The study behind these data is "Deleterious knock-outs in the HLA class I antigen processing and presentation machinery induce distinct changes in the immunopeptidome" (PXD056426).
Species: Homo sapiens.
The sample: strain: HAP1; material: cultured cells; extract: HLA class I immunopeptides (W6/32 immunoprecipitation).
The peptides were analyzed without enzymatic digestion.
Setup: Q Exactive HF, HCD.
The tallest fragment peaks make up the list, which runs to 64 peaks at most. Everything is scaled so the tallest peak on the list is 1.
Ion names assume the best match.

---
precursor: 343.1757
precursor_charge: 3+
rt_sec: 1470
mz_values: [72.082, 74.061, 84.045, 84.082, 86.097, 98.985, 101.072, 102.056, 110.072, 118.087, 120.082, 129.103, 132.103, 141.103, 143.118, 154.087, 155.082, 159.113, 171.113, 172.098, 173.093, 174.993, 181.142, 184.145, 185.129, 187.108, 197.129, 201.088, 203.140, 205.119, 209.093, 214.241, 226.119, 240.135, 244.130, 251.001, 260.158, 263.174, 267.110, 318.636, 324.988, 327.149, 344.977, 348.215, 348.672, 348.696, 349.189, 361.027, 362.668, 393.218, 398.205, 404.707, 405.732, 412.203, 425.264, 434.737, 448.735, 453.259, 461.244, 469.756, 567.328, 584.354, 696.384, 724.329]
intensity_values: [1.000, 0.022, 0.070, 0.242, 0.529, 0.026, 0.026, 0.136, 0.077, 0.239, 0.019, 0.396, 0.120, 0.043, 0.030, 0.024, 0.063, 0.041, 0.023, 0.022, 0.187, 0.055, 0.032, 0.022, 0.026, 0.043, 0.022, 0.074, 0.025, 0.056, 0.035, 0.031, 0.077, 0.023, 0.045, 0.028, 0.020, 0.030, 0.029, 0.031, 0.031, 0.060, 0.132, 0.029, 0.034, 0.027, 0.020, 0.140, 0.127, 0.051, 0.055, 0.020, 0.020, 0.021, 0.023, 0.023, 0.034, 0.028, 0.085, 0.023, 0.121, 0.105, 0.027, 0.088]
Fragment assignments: 118.087 [y1], 205.119 [y2], 327.149 [b5²⁺], 724.329 [b6], 362.668 [b6²⁺], 412.203 [b7²⁺], 187.108 [y2-H2O], 240.135 [b2-H2O], 318.636 [b5-NH3²⁺], 72.082 [imm V], 84.045 [imm E-H2O], 84.082 [imm K-NH3], 102.056 [imm E], 110.072 [imm H]
Peptide call: KEHEEAVSV (0.99)
Precursor mass error: +6.9 ppm; Matched intensity: 41%; Bonds covered: 4 of 8; Organism: Homo sapiens; Measured neutral mass: 1026.505 Da; Stretches of unproven order: K1-E5